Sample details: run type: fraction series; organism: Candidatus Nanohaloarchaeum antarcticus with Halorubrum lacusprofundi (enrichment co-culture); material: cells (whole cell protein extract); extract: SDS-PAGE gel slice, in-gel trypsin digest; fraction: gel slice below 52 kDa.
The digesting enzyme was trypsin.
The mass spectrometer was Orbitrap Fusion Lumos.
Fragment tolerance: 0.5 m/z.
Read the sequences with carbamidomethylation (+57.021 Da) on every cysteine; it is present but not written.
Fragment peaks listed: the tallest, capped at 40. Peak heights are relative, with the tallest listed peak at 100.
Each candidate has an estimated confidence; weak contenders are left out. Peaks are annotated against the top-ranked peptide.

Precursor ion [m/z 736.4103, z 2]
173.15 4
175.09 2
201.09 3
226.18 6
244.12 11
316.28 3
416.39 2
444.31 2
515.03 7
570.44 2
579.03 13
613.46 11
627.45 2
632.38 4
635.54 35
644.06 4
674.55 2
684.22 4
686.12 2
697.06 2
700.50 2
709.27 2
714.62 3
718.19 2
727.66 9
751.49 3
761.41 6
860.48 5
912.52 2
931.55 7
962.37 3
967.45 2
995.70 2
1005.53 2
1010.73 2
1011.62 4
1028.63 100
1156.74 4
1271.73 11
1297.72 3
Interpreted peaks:
  175.09 y1 +R
  416.39 y3 +LK
  632.38 y5 +SE
  761.41 y6 +E
  860.48 y7 +V
  931.55 y8 +A
  1028.63 y9 +P
  515.03 y9 2+
  1156.74 y10 +K
  579.03 y10 2+
  1271.73 y11 +D
  201.09 b2 +TV
  316.28 b3 +D
  444.31 b4 +K
  1297.72 b12
  1011.62 y9-NH3
  173.15 a2
  727.66 precursor-H2O 2+
Assignment: TVDKPAVESELKR, 99%
Calculated mass: 1470.8042 Da | Bonds covered: 9 of 12 | Order taken from the database: T1-V2, S9-E10, L11-K12